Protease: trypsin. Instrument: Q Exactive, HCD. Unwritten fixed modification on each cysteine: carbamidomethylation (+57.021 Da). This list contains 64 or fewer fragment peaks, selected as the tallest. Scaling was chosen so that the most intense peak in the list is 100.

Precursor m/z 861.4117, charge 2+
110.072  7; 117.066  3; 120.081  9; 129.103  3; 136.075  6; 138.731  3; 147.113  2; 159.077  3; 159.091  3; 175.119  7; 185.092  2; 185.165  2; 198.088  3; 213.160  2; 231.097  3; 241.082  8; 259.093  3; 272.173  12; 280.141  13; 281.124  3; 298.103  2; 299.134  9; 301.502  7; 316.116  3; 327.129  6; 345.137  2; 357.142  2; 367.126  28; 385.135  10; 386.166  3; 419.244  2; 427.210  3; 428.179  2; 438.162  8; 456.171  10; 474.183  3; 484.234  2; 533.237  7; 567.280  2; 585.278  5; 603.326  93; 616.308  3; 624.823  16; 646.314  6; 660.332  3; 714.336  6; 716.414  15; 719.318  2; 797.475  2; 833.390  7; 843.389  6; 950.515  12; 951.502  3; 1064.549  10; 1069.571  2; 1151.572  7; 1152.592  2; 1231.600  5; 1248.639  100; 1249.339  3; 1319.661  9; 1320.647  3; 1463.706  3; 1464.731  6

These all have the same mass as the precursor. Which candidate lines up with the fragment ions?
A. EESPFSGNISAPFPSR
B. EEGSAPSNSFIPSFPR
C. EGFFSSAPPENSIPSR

B (EEGSAPSNSFIPSFPR).

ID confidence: very strong
Identified fragments: {"120.08": "imm. F", "159.08": "internal SA", "175.12": "y1", "185.09": "internal PS", "231.10": "a2", "241.08": "b2-H2O", "259.09": "b2", "272.17": "y2", "281.12": "internal PSN-H2O", "298.10": "b3-H2O", "299.13": "internal PSN", "316.12": "b3", "385.14": "b4-H2O", "386.17": "internal PSNS", "419.24": "y3", "456.17": "b5-H2O", "474.18": "b5", "533.24": "internal PSNSF", "567.28": "y10-H2O(2+)", "603.33": "y5", "616.31": "y11-NH3(2+)", "624.82": "y11(2+)", "660.33": "y12(2+)", "716.41": "y6", "950.52": "y8", "1064.55": "y9", "1151.57": "y10", "1231.60": "y11-NH3", "1248.64": "y11", "1319.66": "y12", "1463.71": "y14"}